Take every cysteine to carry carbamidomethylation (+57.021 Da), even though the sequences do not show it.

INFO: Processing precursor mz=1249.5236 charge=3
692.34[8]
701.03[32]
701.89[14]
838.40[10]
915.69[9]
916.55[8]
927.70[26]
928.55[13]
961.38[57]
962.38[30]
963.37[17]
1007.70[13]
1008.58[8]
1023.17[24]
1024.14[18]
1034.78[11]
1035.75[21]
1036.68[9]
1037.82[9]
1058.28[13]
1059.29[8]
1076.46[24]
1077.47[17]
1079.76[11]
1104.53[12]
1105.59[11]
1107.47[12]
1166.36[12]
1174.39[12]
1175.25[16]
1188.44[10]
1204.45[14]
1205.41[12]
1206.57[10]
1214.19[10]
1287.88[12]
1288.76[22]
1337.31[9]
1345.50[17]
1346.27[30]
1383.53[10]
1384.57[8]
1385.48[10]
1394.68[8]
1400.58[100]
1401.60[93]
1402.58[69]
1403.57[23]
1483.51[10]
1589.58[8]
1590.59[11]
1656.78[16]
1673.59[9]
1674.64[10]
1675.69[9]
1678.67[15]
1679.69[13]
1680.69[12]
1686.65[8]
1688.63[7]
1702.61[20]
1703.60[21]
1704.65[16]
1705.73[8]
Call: CFEGCECDDRFLLSQGVCIPVQDCGCTHNGR
Chance of being right: 90%
Precursor error: +6.2 ppm; Intensity explained: 47%; Cleavages seen: 10 of 30; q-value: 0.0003; Source protein: IgGFc-binding protein (FCGBP, Q9Y6R7); Location: 5151-5181; Protein's organism: Homo sapiens; Measured neutral mass: 3745.549 Da
Annotation:
701.03	y12^2
915.69	y16^2
961.38	y8
962.38	y8 isotope
1023.17	y18^2
1058.28	b8
1059.29	b8 isotope
1076.46	y9
1077.47	y9 isotope
1079.76	y19^2
1204.45	y10
1205.41	y10 isotope
1287.88	y22^2
1383.53	y12-NH3
1400.58	y12
1401.60	y12 isotope
1589.58	b12
1673.59	y14
1674.64	y14 isotope
1702.61	b13
1703.60	b13 isotope

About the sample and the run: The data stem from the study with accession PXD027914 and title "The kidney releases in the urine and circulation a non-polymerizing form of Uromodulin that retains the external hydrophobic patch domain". organism=Homo sapiens. The sample: method: Orbitrap Fusion Lumos, trypsin digest, CID. Digestion of the proteins employed trypsin. Fragmentation was carried out by CID. Fragment masses are of low resolution, good to about 0.5 m/z.